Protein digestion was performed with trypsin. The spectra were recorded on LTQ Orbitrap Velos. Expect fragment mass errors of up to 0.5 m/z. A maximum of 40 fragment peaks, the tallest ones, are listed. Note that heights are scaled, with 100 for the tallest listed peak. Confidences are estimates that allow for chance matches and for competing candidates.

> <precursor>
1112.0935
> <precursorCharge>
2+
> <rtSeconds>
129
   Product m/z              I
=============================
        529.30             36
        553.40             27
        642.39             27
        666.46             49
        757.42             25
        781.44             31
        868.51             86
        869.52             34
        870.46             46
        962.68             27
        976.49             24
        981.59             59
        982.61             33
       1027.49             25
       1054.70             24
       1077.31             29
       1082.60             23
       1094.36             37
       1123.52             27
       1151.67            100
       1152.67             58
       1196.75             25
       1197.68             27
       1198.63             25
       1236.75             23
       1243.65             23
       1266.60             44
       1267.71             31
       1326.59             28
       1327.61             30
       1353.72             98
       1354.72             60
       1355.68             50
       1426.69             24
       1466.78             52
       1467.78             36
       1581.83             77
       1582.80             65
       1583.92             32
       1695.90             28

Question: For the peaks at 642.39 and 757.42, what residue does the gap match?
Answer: The spacing of 115.03 matches aspartate (D), whose residue mass is 115.03.

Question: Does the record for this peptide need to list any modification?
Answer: No, none to report.

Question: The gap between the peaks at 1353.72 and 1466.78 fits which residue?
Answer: The distance between the peaks is 113.06, which fits the residue mass of leucine or isoleucine (L/I), 113.08.

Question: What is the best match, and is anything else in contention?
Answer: DIASAAIDLSDGLISDLGHIVK
Confidence: probable
Other candidates: DIASAAIDISDGLISDLGHIVK [outside chance]
Mass alone cannot separate the I and L versions.

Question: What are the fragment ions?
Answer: y_5+ = 553.40, y_6+ = 666.46, y_7+ = 781.44, y_8+ = 868.51, y_9+ = 981.59, y_11+ = 1151.67, y_12+ = 1266.60, y_13+ = 1353.72, y_14+ = 1466.78, y_15+ = 1581.83, y_19++ = 962.68, y_21++ = 1054.70, b_6+ = 529.30, b_7+ = 642.39, b_8+ = 757.42, b_9+ = 870.46, a_14+ = 1327.61, y_8+ isotope = 869.52, y_9+ isotope = 982.61, y_11+ isotope = 1152.67, y_12+ isotope = 1267.71, y_13+ isotope = 1354.72, y_14+ isotope = 1467.78, y_15+ isotope = 1582.80

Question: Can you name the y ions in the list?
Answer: y5, y6, y7, y8, y9, y11, y12, y13, y14, y15, y19 and y21.

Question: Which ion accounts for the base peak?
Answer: Ion: y_11+. m/z: 1151.67. Corresponds to the last 11 residues (GLISDLGHIVK), charge 1+.